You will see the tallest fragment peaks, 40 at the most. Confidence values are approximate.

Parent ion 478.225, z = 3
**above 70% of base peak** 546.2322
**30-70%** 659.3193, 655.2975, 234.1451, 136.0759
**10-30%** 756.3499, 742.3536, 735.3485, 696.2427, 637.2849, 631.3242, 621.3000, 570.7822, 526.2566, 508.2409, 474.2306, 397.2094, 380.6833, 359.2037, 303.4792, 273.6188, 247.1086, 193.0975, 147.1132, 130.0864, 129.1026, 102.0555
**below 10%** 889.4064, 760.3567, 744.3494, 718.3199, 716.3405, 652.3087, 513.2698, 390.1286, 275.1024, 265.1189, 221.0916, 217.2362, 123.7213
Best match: EYDRLTEEYSK, probability 0.99
Explained intensity: 67%
Bonds covered: 9 of 10
Protein's organism: Drosophila melanogaster
Fragment matches: 147.1132 = y(1)+ +K; 234.1451 = y(2)+ +S; 397.2094 = y(3)+ +Y; 526.2566 = y(4)+ +E; 655.2975 = y(5)+ +E; 756.3499 = y(6)+ +T; 513.2698 = y(8)++ +RL; 570.7822 = y(9)++ +D; 652.3087 = y(10)++ +Y; 129.1026 = y(1)-H2O+; 130.0864 = y(1)-NH3+; 508.2409 = y(4)-H2O+; 637.2849 = y(5)-H2O+; 275.1024 = b(2)-H2O+; 390.1286 = b(3)-H2O+; 546.2322 = b(4)-H2O+; 273.6188 = b(4)-H2O++; 659.3193 = b(5)-H2O+; 760.3567 = b(6)-H2O+; 380.6833 = b(6)-H2O++; 889.4064 = b(7)-H2O+; 102.0555 = a(1)+; 265.1189 = a(2)+; 136.0759 = imm Y

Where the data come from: Sample species: Drosophila melanogaster. Sample conditions: material: cultured cells; medium: Schneider's Drosophila medium; time: 48 h. Enzymatic digestion was performed using trypsin. Fragment spectra were generated by HCD and measured on Q Exactive HF.